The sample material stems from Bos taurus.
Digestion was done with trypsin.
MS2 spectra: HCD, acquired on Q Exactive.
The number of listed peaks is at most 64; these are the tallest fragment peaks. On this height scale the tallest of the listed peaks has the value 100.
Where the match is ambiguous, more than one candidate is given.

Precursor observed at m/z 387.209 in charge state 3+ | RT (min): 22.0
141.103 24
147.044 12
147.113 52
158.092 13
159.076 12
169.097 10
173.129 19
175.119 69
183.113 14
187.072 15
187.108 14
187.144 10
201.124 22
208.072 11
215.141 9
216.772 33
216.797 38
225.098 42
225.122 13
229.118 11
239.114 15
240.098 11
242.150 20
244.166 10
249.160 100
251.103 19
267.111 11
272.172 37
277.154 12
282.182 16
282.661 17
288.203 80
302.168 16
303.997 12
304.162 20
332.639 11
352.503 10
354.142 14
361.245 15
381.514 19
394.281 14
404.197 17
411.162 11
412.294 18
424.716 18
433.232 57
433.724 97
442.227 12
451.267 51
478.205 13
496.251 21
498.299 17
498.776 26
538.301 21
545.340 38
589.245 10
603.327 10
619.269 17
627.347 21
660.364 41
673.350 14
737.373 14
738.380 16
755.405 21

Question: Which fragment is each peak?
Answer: y1 147.11, a2 249.16, b2 277.15, y3 361.25, y7-18(2+) 433.23, y7-17(2+) 433.72, y4 498.30, y8(2+) 498.78, y5 627.35, y6-17 738.38, y6 755.41

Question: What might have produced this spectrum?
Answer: YLQQEHTIK [0.99]

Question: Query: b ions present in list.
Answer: b2.